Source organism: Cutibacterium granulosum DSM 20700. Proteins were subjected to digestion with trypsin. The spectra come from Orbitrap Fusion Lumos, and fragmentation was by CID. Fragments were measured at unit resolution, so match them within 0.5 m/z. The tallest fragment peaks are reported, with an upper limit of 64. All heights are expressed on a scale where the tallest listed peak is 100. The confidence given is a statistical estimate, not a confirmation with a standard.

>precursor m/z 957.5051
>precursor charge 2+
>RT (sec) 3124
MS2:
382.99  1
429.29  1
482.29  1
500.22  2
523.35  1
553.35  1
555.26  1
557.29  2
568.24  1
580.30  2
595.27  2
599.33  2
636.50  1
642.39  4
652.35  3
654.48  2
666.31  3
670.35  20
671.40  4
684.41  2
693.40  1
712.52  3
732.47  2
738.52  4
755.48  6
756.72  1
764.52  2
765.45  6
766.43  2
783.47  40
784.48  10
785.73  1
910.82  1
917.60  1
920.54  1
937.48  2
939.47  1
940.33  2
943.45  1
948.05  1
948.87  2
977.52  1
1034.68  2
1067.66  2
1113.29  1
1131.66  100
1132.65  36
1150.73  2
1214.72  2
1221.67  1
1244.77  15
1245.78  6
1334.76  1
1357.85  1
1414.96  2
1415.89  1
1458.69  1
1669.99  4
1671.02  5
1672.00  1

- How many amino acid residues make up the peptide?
  Number of residues: 20.

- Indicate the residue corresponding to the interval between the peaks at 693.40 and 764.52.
  The gap equals 71.12 and corresponds to alanine (A), which has a residue mass of 71.04.

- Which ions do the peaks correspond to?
  y_12+ = 1131.66, b_8+ = 783.47, y_12+ iso1 = 1132.65, b_7+ = 670.35, y_13+ = 1244.77, b_8+ iso1 = 784.48, b_8-H2O+ = 765.45, y_13+ iso1 = 1245.78, a_8+ = 755.48, a_7+ = 642.39, b_7+ iso1 = 671.40, b_7-H2O+ = 652.35, y_7+ = 764.52, y_5+ = 580.30, y_11+ = 1034.68, b_15+ = 1334.76, y_6+ = 693.40, b_14+ = 1221.67

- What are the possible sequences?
  AAVEEGIIPGGGVALM(+15.99)QASK
Assignment confidence: high, 99%

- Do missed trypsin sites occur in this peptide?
  No missed sites.

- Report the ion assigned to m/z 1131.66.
  Ion: y_12+. m/z: 1131.66. Corresponds to the last 12 residues (PGGGVALMQASK), charge 1+.